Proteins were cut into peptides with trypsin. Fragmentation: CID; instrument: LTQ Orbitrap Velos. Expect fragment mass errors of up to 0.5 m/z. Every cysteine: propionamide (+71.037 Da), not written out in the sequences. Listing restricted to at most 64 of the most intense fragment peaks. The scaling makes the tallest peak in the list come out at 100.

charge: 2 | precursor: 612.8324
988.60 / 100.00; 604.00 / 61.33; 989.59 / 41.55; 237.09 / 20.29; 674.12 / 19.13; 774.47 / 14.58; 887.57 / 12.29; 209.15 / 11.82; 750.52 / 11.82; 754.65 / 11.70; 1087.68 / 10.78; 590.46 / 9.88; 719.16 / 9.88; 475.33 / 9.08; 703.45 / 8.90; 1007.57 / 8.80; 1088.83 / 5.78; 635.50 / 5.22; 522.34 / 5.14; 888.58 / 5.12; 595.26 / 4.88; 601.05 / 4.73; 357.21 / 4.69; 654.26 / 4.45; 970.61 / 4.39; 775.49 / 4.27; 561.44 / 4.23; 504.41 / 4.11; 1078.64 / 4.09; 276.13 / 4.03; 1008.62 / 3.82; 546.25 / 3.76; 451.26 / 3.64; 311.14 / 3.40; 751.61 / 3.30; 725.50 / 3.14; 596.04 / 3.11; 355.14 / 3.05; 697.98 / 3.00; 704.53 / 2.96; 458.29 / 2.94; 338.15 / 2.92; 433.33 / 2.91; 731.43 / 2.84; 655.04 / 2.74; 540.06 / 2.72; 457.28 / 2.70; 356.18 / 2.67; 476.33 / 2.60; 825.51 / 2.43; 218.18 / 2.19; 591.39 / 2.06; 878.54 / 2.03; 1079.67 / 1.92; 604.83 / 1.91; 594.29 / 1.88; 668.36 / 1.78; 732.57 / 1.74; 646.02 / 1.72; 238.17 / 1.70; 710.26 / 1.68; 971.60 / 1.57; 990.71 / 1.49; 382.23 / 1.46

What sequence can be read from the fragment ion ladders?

The precursor sits at m/z 612.8324 with charge 2+, so the neutral mass is 1223.650 Da.

y-ion series, C-terminus onward, starting at 19.018 (water plus a proton):
y2 218.18: +199.16 = a gap that could be A + K/Q
y4 475.33: +257.15 = a gap that could be A + W, or E + K/Q, or R + T
y5 590.46: +115.13 = D
y6 703.45: +112.99 = L/I
y7 774.47: +71.02 = A
y8 887.57: +113.10 = L/I
y9 988.60: +101.03 = T
y10 1087.68: +99.08 = V
The whole peptide (MH+) lies 136.98 above the last y ion, matching H

b series read N-terminus first; origin at a proton (1.007):
b2 237.09: +236.08 = a gap that could be H + V
b3 338.15: +101.06 = T
b4 451.26: +113.11 = L/I
b5 522.34: +71.08 = A
b6 635.50: +113.16 = L/I
b7 750.52: +115.02 = D
b8 878.54: +128.02 = K/Q
b9 1007.57: +129.03 = E
b10 1078.64: +71.07 = A
Step from the last b ion to MH+ less water: 128.01 = K/Q

Sequence matched: HVTLALDQEAK (theoretical mass 1223.651 Da). Telling L from I or K from Q takes more than these masses.

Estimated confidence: firm, 99%
Explained peaks:
| m/z | ion |
|---|---|
| 209.15 | a2 |
| 218.18 | y2 |
| 237.09 | b2 |
| 338.15 | b3 |
| 433.33 | b4-H2O |
| 451.26 | b4 |
| 457.28 | y4-H2O |
| 458.29 | y4-NH3 |
| 475.33 | y4 |
| 476.33 | y4 isotope |
| 504.41 | b5-H2O |
| 522.34 | b5 |
| 590.46 | y5 |
| 591.39 | y5 isotope |
| 604.00 | precursor-H2O++ |
| 635.50 | b6 |
| 703.45 | y6 |
| 704.53 | y6 isotope |
| 750.52 | b7 |
| 751.61 | b7 isotope |
| 774.47 | y7 |
| 775.49 | y7 isotope |
| 878.54 | b8 |
| 887.57 | y8 |
| 888.58 | y8 isotope |
| 970.61 | y9-H2O |
| 988.60 | y9 |
| 989.59 | y9 isotope |
| 1007.57 | b9 |
| 1008.62 | b9 isotope |
| 1078.64 | b10 |
| 1079.67 | b10 isotope |
| 1087.68 | y10 |
| 1088.83 | y10 isotope |